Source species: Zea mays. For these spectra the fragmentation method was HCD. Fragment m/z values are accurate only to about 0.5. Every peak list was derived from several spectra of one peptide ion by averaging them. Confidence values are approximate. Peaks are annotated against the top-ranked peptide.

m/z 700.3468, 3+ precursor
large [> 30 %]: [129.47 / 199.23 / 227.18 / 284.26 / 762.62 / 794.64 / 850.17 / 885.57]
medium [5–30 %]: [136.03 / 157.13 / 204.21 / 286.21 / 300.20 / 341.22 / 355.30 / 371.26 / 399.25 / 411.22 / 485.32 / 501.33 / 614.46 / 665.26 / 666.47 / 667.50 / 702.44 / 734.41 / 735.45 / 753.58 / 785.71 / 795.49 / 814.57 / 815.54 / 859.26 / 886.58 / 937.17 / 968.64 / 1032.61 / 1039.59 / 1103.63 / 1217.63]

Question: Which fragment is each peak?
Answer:
  204.21 y2
  341.22 y3
  501.33 y4
  614.46 y5
  814.57 y7
  885.57 y8
  1032.61 y9
  1103.63 y10
  1217.63 y11
  702.44 y13++
  794.64 y15++
  859.26 y16++
  937.17 y18++
  227.18 b2
  284.26 b3
  850.17 y16-H2O++
  734.41 b15-H2O++
  199.23 a2
  815.54 y7 M+1
  886.58 y8 M+1

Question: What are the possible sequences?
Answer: IIGVEPSDANAM(+15.99)ALSLC(+57.02)HGK, 0.99

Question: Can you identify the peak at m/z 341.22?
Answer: What appears at m/z 341.22 is y3, namely the last 3 residues (HGK), charge 1+.

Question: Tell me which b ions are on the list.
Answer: b2 and b3.

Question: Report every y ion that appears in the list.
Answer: y2, y3, y4, y5, y7, y8, y9, y10, y11, y13, y15, y16 and y18.